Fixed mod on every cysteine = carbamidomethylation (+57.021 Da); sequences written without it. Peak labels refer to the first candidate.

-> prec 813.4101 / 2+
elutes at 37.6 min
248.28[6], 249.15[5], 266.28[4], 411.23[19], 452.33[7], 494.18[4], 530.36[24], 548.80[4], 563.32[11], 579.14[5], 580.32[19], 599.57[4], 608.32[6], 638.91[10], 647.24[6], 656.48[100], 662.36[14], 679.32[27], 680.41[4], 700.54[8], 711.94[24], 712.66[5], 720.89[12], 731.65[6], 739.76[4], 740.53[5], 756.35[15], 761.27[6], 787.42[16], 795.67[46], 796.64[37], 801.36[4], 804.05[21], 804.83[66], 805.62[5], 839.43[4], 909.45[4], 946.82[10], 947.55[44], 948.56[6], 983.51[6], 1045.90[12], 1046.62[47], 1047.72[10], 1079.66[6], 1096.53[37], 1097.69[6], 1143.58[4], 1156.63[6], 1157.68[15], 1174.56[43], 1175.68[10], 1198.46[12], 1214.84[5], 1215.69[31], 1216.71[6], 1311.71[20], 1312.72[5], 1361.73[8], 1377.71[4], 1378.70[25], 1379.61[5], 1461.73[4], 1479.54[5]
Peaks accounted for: y4 = 530.36, y6 +GI = 700.54, y7 +S = 787.42, y8 +C = 947.55, y9 +V = 1046.62, y10 +Q = 1174.56, y11 +H = 1311.71, y11^2 = 656.48, y12^2 +E = 720.89, y13^2 +A = 756.35, b4 = 452.33, b5 +Q = 580.32, b6 +V = 679.32, b7 +C = 839.43, b9 +SG = 983.51, b10 +I = 1096.53, b10^2 = 548.80, y10-H2O = 1156.63, y10-NH3 = 1157.68, y12-H2O^2 = 711.94, b5-NH3 = 563.32, b6-NH3 = 662.36, b7-H2O^2 = 411.23, b8-NH3 = 909.45, precursor-H2O^2 = 804.83, b6 isotope = 680.41, y8 isotope = 948.56, y9 isotope = 1047.72, b10 isotope = 1097.69, y10 isotope = 1175.68, y11 isotope = 1312.72
Candidates: {"NAEHQVCSGILYTK[+6.0201]": "secure, 99%"}
Mods: a heavy SILAC label on K14
Molecular formula: C63[13C]6H110N20O23S
Mass error: +5.0 ppm
Bond coverage: 10 of 13
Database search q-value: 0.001
Precursor neutral mass: 1624.806 Da

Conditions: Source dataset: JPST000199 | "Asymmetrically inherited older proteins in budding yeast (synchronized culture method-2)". This sample is of Saccharomyces cerevisiae origin. The sample: run type: fraction series; material: mother cells; time: one synchronized cell cycle from virgin G1 cells; fraction: 14. The protein sample was treated with trypsin for digestion. The peptides were measured on LTQ Orbitrap. Fragment tolerance: 0.5 m/z.